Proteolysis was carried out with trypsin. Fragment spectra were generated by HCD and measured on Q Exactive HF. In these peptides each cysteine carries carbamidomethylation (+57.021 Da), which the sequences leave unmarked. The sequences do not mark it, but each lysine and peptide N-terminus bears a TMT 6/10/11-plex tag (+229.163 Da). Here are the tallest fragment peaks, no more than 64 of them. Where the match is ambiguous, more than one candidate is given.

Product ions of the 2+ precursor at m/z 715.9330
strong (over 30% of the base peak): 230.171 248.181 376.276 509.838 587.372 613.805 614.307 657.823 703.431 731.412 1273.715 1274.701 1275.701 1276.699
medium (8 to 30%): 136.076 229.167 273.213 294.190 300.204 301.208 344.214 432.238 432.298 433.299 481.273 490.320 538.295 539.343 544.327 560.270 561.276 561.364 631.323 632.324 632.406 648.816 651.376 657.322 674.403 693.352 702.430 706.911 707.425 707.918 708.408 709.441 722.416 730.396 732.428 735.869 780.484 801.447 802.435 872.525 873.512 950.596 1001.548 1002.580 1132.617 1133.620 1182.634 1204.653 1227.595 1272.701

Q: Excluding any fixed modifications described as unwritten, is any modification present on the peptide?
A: Negative.

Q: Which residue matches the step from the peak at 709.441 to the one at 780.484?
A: For a gap of 71.043, the match is alanine (A), with residue mass 71.037.

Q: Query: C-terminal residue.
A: K, lysine.

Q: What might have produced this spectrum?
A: NHGIAGLYK
Confidence in the match: 0.99

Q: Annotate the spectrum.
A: imm Y at 136.076 | whole tag at 230.171 | b(1)+ at 344.214 | y(1)+ at 376.276 | b(2)+ at 481.273 | b(3)+ at 538.295 | y(2)+ at 539.343 | y(8)++ at 544.327 | b(4)+ at 651.376 | y(4)+ at 709.441 | b(5)+ at 722.416 | y(5)+ at 780.484 | y(7)+ at 950.596